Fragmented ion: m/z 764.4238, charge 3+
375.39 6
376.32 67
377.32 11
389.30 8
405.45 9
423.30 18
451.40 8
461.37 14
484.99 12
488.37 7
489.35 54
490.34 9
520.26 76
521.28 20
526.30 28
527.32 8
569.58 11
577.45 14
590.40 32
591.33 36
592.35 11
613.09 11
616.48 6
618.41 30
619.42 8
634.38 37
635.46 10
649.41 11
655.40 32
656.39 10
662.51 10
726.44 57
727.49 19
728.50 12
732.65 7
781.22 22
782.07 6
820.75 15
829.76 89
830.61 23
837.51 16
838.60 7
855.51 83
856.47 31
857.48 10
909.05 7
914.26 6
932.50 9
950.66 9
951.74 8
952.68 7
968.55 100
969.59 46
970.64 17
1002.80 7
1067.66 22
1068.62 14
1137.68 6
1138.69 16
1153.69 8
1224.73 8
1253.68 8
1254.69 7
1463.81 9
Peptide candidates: unknown

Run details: The specimen is from Rattus rattus. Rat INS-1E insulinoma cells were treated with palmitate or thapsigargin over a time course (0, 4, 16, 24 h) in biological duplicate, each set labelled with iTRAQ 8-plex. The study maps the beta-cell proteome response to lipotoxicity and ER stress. The digesting enzyme was trypsin. The instrument in this experiment was LTQ Orbitrap Velos; ions were fragmented by CID. Fragment m/z values are accurate only to about 0.5.